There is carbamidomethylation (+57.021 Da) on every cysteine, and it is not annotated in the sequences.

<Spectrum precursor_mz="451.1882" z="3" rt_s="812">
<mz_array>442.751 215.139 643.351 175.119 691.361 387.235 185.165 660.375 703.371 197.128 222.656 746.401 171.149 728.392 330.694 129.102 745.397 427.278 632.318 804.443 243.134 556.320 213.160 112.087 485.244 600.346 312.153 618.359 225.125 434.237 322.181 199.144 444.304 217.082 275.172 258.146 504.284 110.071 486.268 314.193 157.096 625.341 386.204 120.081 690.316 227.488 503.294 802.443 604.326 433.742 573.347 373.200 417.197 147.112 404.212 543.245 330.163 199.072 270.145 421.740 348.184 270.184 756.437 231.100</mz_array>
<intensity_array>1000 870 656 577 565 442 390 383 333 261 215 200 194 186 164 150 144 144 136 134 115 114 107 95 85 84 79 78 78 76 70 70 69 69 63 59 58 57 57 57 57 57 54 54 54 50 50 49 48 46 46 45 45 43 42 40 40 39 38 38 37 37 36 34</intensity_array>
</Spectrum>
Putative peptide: ACTEAEFACHR (prob. 0.90)
Elemental formula: C54H82N18O19S2 | Calculated mass: 1350.5445 Da | Bonds covered: 3 of 10 | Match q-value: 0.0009 | From protein: Basement membrane-specific heparan sulfate proteoglycan core protein (HSPG2, A0AAA9TDR0) | Protein positions: 199-209 | Organism: Bos taurus | Neutral mass: 1350.543 Da
Assignments: y(1) (175.12) | Imm-R-NH3 (112.09) | Imm-H (110.07) | Imm-F (120.08) | y(5) (690.32) | y(4) (543.25)
Probably co-isolated: GVLFHSGGK, 2+, precursor 451.25. Ions: y(1) (147.11) | b(2) (157.10) | b(3) (270.18) | y(5) (485.24) | y(6) (632.32) | y(7) (745.40)

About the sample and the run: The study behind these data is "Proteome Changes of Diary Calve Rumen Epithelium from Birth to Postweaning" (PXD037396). The sample analysed here came from Bos taurus. Proteins were cut into peptides with trypsin. Acquired on Q Exactive HF with HCD.